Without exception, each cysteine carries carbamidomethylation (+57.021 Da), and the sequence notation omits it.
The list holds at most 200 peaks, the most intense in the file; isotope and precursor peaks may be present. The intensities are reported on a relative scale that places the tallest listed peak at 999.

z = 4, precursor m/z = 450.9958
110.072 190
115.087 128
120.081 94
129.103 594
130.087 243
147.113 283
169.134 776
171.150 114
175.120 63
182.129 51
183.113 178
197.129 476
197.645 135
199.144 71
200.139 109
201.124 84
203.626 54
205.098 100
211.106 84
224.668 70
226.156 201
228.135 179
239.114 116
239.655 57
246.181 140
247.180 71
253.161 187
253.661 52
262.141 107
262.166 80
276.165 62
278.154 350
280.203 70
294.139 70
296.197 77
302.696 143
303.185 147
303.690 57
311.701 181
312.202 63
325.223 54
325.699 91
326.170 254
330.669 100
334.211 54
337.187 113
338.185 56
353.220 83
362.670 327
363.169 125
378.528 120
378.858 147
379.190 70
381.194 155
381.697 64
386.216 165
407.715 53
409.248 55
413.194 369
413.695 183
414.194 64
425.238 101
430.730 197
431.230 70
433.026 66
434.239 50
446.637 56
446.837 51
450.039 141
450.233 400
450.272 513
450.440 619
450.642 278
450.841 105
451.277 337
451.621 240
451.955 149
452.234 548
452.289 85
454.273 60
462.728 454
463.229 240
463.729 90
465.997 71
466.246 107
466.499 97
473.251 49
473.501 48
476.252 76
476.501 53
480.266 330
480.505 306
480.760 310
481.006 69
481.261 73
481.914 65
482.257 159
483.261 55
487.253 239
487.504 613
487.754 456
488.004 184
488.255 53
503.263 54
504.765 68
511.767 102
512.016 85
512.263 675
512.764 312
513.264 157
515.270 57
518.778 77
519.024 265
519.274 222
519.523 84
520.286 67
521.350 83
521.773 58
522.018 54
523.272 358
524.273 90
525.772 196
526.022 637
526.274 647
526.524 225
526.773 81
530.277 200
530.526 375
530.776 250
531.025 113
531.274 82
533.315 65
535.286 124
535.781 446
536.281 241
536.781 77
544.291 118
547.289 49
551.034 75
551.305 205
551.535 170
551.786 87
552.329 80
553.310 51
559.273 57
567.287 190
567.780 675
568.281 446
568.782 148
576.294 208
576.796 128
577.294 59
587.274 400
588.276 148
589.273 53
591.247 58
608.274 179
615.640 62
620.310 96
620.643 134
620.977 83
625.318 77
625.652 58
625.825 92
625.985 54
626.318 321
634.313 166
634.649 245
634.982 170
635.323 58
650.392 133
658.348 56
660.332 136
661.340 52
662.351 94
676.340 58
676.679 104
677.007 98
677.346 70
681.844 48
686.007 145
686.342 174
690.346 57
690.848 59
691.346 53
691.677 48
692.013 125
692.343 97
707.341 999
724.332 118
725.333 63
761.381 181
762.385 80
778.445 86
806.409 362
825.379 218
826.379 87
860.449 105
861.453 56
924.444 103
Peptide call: PKPVEVQVVTHHM[+15.9949]QR (99%)
PTMs: oxidation on M13 | Formula: C78H129N25O22S | Calculated monoisotopic mass: 1799.9465 Da | Mass error: +4.2 ppm | Intensity explained: 31% | Bond coverage: 10 of 14 | Organism: Homo sapiens | Precursor neutral mass: 1799.954 Da
Peak assignments: 175.120 y1 | 587.274 y4 | 294.139 y4++ | 724.332 y5 | 362.670 y5++ | 825.379 y6 | 413.194 y6++ | 924.444 y7 | 462.728 y7++ | 512.263 y8++ | 576.294 y9++ | 625.825 y10++ | 690.346 y11++ | 226.156 b2 | 276.165 b5++ | 650.392 b6 | 325.699 b6++ | 778.445 b7 | 386.216 y3-CH4SO | 523.272 y4-CH4SO | 262.141 y4-CH4SO++ | 660.332 y5-CH4SO | 330.669 y5-CH4SO++ | 761.381 y6-CH4SO | 381.194 y6-CH4SO++ | 860.449 y7-CH4SO | 430.730 y7-CH4SO++ | 480.266 y8-CH4SO++ | 503.263 y8-H2O++ | 544.291 y9-CH4SO++ | 567.287 y9-H2O++ | 567.780 y9-NH3++ | 658.348 y11-CH4SO++ | 533.315 b5-H2O | 325.223 KPV internal | 326.170 PVE internal | 338.185 VTH internal | 425.238 PVEV internal | 110.072 imm H | 363.169 y5++ M+1 | 381.697 y6-CH4SO++ M+1 | 413.695 y6++ M+1 | 414.194 y6++ M+2 | 431.230 y7-CH4SO++ M+1 | 463.229 y7++ M+1 | 463.729 y7++ M+2 | 512.764 y8++ M+1 | 513.264 y8++ M+2 | 524.273 y4-CH4SO M+1 | 568.281 y9-NH3++ M+1 | 568.782 y9-NH3++ M+2 | 576.796 y9++ M+1 | 577.294 y9++ M+2 | 588.276 y4 M+1 | 661.340 y5-CH4SO M+1 | 690.848 y11++ M+1 | 691.346 y11++ M+2 | 725.333 y5 M+1 | 762.385 y6-CH4SO M+1 | 826.379 y6 M+1 | 861.453 y7-CH4SO M+1

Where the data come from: The sample was obtained from Homo sapiens. Digest: trypsin. Method used for fragmentation: HCD.